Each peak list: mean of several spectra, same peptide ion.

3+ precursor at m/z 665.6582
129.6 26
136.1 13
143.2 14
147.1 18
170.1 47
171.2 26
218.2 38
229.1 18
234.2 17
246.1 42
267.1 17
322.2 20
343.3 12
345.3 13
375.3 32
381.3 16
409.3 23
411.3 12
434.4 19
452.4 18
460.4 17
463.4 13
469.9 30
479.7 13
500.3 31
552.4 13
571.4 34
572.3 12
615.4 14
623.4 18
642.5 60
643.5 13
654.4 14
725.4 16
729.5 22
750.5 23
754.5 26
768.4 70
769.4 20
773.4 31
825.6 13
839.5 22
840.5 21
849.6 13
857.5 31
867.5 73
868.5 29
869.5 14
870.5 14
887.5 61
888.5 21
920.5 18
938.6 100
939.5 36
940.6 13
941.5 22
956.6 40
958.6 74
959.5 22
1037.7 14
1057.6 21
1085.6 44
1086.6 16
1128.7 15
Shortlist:
#1 LAHTESEVAVANMAAHESK (0.99)
PTMs: none
Molecular formula: C83H135N25O30S
Theoretical neutral mass: 1993.9527 Da
Explained intensity: 58%
Cleavages seen: 13 of 18
Ion assignments: y1+ = 147.1 | y2+ = 234.2 | b3+ = 322.2 | y3-H2O+ = 345.3 | b8++ = 434.4 | b9++ = 469.9 | y9++ = 479.7 | y4+ = 500.3 | b5+ = 552.4 | y5+ = 571.4 | y5+ iso1 = 572.3 | y6+ = 642.5 | y6+ iso1 = 643.5 | b7-H2O+ = 750.5 | b7+ = 768.4 | b7+ iso1 = 769.4 | y7+ = 773.4 | a8+ = 839.5 | b8-H2O+ = 849.6 | b8+ = 867.5 | b8+ iso1 = 868.5 | y8+ = 887.5 | y8+ iso1 = 888.5 | b9-H2O+ = 920.5 | b9+ = 938.6 | b9+ iso1 = 939.5 | y18++ or y9-NH3+ = 941.5 | y9+ = 958.6 | y9+ iso1 = 959.5 | b10+ = 1037.7 | y10+ = 1057.6 | y11+ = 1128.7

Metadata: Source species: Zea mays. Fragmentation mode: HCD. Expect fragment mass errors of up to 0.5 m/z.